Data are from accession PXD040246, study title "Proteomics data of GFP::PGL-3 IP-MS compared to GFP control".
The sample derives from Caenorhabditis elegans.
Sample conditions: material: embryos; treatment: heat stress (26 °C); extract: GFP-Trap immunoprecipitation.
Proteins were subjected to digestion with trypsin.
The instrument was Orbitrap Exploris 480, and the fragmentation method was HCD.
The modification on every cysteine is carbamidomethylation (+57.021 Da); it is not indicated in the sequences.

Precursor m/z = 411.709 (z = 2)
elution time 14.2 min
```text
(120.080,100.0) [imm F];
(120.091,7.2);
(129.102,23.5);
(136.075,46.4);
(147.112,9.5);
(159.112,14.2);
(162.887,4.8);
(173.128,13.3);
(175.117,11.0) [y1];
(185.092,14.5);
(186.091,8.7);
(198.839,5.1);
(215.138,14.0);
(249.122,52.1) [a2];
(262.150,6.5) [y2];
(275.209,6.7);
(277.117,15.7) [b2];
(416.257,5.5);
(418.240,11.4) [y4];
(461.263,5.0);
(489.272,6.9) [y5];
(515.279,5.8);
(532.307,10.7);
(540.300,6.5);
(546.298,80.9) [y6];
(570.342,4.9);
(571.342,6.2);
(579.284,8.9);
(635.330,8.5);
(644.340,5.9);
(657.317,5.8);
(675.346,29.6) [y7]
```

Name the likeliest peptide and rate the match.
FEGAGVSR (confidence 0.99)

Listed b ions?
b2.